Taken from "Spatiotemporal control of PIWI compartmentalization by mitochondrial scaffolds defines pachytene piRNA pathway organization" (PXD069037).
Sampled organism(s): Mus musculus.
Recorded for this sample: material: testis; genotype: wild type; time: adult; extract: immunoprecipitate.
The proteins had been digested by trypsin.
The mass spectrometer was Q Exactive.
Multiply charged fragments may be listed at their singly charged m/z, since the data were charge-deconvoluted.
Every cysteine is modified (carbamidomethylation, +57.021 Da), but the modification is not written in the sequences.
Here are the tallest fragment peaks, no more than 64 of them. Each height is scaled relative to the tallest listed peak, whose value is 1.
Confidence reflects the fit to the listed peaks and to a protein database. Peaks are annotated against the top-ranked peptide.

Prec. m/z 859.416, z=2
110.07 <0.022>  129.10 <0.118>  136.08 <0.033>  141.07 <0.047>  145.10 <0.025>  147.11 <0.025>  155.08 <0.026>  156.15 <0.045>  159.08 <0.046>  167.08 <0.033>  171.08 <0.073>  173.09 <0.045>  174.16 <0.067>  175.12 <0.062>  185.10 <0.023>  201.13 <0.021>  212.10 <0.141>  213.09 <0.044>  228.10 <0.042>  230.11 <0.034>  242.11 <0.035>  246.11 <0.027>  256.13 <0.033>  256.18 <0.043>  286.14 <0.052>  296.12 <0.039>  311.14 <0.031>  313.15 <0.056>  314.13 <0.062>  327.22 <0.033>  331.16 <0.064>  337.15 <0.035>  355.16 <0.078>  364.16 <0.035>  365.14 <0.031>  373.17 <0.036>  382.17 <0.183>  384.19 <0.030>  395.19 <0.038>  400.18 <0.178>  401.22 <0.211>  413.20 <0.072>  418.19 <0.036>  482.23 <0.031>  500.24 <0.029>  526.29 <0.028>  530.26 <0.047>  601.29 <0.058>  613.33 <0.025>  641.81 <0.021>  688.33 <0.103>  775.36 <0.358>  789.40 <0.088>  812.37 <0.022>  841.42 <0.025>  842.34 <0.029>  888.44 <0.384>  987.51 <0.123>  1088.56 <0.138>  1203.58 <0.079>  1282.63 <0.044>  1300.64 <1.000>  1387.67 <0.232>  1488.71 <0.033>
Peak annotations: y12 (1300.64) | y8 (888.44) | y7 (775.36) | y13 (1387.67) | y3 (401.22) | b5-H2O (400.18) | b3-H2O (212.10) | y10 (1088.56) | y9 (987.51) | y6 (688.33) | y11 (1203.58) | int PDTV (413.20) | b4 (331.16) | int PDT (314.13) | y1 (175.12) | y5 (601.29) | b4-H2O (313.15) | int TSP (286.14) | b2-H2O (141.07) | y4 (530.26) | b2 (159.08) | int TA (173.09) | y12-H2O (1282.63) | int PD (213.09) | int SSA-H2O (228.10) | int PDT-H2O (296.12) | b5 (418.19) | b3 (230.11) | y14 (1488.71) | y3-NH3 (384.19) | int PDTVI (526.29) | int SSA (246.11) | int TA-H2O (155.08) | y12-H2O++ (641.81)
Best candidate: GTATSPDTVISSAEPER
Chance of being right: 0.99
Other contenders: -
Elemental formula: C70H116N20O30; Calculated mass: 1716.8166 Da; Intensity explained: 75%; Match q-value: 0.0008; Protein: Coiled-coil domain-containing protein 54 (Ccdc54, Q9DAL3); Taxon: Mus musculus; Measured neutral mass: 1716.817 Da; Stretches of unproven order: G1-T2, P15-E16